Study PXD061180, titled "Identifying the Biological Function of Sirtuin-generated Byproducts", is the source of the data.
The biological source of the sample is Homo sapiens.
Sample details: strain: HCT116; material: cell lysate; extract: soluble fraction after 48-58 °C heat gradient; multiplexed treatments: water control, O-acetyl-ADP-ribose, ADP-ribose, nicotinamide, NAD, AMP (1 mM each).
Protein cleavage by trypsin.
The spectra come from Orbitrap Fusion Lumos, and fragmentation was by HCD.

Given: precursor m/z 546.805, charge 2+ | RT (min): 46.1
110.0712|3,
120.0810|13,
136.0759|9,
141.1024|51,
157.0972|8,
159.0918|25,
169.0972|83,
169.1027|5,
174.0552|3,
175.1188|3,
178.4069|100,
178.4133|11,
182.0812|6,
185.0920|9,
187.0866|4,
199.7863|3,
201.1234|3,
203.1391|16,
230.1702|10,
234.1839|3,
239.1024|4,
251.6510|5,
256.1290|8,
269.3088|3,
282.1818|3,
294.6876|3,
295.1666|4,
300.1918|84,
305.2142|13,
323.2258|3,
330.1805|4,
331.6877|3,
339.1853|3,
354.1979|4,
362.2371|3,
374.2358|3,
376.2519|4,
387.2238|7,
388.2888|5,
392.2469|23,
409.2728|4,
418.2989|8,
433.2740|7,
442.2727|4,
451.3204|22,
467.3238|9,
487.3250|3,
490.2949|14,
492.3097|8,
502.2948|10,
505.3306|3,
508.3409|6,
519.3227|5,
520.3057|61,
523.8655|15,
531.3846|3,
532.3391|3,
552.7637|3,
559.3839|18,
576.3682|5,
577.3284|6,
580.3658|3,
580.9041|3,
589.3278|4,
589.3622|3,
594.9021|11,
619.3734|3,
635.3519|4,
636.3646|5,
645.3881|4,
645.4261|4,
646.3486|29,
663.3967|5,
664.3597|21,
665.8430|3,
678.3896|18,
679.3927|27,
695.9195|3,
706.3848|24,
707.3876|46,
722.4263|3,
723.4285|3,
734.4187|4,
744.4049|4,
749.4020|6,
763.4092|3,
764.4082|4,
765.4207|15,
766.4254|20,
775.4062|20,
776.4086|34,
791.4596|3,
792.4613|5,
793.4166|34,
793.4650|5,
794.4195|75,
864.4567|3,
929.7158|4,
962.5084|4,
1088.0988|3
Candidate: [TMTpro]-SQWSPAL
How sure: strong
Formula: C44[13C]7H78N10[15N]2O14
Theoretical neutral mass: 1091.5936 Da
Intensity explained: 30%
Order not shown by the fragments: A6-L7
Ion assignments: 300.1918 y3, 520.3057 b2, 793.4166 b4, 159.0918 immonium W, 706.3848 b3, 392.2469 b1, 775.4062 b4-H2O, 678.3896 a3, 203.1391 y2, 765.4207 a4, 305.2142 cleaved tag, 502.2948 b2-H2O, 492.3097 a2, 256.1290 internal-SPA, 387.2238 y4, 282.1818 y3-H2O